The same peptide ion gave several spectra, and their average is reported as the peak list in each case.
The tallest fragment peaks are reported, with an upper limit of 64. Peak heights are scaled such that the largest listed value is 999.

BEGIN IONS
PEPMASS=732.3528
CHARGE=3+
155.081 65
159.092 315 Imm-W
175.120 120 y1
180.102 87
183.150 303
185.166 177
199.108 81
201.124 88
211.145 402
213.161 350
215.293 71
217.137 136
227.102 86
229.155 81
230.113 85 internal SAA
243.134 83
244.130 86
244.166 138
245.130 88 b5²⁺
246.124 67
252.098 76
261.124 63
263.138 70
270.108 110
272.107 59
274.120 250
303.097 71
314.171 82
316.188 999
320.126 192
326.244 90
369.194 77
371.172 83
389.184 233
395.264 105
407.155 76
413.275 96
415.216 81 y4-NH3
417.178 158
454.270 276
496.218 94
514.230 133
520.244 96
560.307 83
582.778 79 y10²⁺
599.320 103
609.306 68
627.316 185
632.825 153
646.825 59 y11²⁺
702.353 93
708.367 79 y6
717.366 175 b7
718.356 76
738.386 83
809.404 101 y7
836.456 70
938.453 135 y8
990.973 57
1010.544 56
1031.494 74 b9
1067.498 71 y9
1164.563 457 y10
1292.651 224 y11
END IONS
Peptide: KMSAALDWQPEETFESGIR
How sure: almost certain, 99%
Modified residues: none; Chemical formula: C96H147N25O32S; Theoretical neutral mass: 2194.0365 Da; Order taken from the database: K1-A5, L6-D7, F14-I18

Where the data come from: Derived from Escherichia coli. Dissociation method: HCD.